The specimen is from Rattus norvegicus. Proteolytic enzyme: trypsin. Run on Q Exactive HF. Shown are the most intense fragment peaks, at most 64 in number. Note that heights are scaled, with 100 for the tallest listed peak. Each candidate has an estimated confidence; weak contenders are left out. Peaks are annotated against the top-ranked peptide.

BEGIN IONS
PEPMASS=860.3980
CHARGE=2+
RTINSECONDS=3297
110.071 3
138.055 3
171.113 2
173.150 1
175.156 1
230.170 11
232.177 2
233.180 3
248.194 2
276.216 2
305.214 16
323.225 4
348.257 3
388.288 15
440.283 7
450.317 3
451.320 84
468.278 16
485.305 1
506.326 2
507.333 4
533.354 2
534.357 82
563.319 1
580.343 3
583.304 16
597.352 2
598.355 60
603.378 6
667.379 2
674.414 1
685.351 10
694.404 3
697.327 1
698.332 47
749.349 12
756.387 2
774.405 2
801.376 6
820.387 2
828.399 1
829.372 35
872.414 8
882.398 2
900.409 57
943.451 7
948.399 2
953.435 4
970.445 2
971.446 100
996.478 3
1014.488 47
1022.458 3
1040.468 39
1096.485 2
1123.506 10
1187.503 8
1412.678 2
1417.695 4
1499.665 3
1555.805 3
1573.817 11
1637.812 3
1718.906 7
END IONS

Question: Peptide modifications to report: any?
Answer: Yes, the peptide is modified: a TMTpro tag on the N-terminus, trioxidation on C7, oxidation on M8 and a TMTpro tag on K9.

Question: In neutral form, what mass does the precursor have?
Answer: From (m/z − 1.00728) × 2 we get 1718.781 Da.

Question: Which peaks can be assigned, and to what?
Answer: 451.320 is y1 +K[+304.2071], 598.355 is y2 +M[+15.9949], 749.349 is y3 +C[+47.9847], 820.387 is y4 +A, 1022.458 is y6 +MA, 468.278 is b1 +[+304.2071]-Y, 583.304 is b2 +D, 698.332 is b3 +D, 829.372 is b4 +M, 900.409 is b5 +A, 971.446 is b6 +A, 534.357 is y2-CH4SO, 580.343 is y2-H2O, 685.351 is y3-CH4SO, 756.387 is y4-CH4SO, 882.398 is b5-H2O, 953.435 is b6-H2O, 440.283 is a1, 801.376 is a4, 872.414 is a5, 943.451 is a6, 828.399 is parent-CH4SO^2, 305.214 is tag ion

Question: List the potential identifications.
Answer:
1. [+304.2071]-YDDMAAC[+47.9847]M[+15.9949]K[+304.2071], 90%

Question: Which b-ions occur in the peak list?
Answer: b1, b2, b3, b4, b5 and b6.